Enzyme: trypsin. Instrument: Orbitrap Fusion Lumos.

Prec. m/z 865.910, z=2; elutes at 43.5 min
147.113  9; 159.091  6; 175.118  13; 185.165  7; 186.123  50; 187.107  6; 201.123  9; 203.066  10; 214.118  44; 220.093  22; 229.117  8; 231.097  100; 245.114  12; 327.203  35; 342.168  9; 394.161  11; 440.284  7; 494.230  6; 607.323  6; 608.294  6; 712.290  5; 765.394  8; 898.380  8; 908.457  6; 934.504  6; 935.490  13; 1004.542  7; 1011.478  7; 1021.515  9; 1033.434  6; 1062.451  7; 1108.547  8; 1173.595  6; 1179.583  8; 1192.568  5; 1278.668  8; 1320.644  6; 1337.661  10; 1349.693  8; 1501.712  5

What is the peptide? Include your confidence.
NVIIWGNHSSTQYPD (firm)

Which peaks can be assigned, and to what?
231.10 -> y_2, 186.12 -> a_2, 214.12 -> b_2, 327.20 -> b_3, 394.16 -> y_3, 1337.66 -> b_12, 1021.52 -> b_9, 1108.55 -> b_10, 440.28 -> b_4, 1320.64 -> b_12-17, 159.09 -> immonium W, 1192.57 -> b_11-17

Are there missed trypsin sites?
Missed cleavages: none.

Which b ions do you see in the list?
b2, b3, b4, b9, b10 and b12.

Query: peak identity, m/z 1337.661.
m/z 1337.661 is identified as b_12, representing the first 12 residues (NVIIWGNHSSTQ), charge 1+.

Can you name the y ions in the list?
y2 and y3.